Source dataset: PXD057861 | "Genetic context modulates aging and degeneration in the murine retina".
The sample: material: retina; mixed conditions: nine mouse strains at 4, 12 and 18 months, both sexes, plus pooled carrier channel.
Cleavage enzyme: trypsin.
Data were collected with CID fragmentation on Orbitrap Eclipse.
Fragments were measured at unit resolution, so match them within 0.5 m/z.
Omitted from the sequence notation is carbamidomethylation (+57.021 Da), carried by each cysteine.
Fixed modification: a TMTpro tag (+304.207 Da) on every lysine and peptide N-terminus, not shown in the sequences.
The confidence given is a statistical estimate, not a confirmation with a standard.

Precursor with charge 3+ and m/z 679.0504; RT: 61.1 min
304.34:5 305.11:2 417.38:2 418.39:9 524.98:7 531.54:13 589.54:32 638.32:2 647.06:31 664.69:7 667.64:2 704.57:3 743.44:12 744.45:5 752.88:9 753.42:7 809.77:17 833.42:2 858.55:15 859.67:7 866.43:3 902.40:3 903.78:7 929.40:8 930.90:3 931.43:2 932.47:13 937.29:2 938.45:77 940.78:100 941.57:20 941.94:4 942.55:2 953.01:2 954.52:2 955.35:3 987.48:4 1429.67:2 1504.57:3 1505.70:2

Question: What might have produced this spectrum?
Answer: LLPDDENTPEKR
Confidence: 99%

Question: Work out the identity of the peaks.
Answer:
304.34  y2(2+)
417.38  y4(2+)
418.39  b1
524.98  y6(2+)
531.54  b2
589.54  y7(2+)
647.06  y8(2+)
704.57  y9(2+)
743.44  b4
744.45  b4 iso1
752.88  y10(2+)
809.77  y11(2+)
833.42  y4
858.55  b5
859.67  b5 iso1
930.90  b11(2+)
987.48  b6
1504.57  y10
1505.70  y10 iso1

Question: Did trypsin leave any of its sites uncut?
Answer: 1, on the C-terminal side of K11.

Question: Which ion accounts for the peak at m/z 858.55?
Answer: Peak m/z 858.55 -> b5: the first 5 residues (LLPDD), charge 1+.

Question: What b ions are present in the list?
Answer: b1, b2, b4, b5, b6 and b11.